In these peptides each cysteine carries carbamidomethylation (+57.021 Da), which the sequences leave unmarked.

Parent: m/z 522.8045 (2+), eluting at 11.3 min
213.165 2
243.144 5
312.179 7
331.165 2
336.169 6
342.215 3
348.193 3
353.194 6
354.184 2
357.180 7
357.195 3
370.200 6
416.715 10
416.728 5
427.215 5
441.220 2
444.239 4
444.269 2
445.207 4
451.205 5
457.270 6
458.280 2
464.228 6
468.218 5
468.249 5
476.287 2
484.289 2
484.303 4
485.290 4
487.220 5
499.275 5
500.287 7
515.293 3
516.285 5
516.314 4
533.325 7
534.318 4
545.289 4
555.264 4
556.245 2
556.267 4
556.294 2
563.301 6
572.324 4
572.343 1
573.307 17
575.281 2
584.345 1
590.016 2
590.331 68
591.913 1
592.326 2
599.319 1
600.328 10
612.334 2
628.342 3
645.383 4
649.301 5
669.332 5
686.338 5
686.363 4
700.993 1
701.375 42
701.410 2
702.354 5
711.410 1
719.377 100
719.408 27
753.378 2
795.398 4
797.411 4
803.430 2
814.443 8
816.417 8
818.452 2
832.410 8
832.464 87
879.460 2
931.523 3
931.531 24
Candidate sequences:
  LVIEGGKNSK [0.99]
Modifications: none; Chemical formula: C45H81N13O15; Calculated monoisotopic mass: 1043.5975 Da; Error: -2.9 ppm; Matched intensity: 56%; Cleavages seen: 6 of 9; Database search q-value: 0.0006; Order not fixed by the main ion series: N8-K10
Annotation: 348.193 (y_3), 476.287 (y_4), 590.331 (y_6), 719.377 (y_7), 832.464 (y_8), 416.728 (y_8²⁺), 931.523 (y_9), 213.165 (b_2), 331.165 (y_3-NH3), 458.280 (y_4-H2O), 515.293 (y_5-H2O), 516.285 (y_5-NH3), 572.324 (y_6-H2O), 573.307 (y_6-NH3), 701.375 (y_7-H2O), 702.354 (y_7-NH3), 814.443 (y_8-H2O), 457.270 (y_9-H2O²⁺), 357.180 (int. IEGG)

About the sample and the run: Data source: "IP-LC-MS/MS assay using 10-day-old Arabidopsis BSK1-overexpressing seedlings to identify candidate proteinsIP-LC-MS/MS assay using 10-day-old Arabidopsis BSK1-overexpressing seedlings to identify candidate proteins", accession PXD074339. The analysed material came from Arabidopsis thaliana. Conditions of this sample: material: seedlings; time: 10 days; extract: anti-GFP immunoprecipitation. Proteolysis: trypsin. Precursors were fragmented using CID; instrument: timsTOF Pro.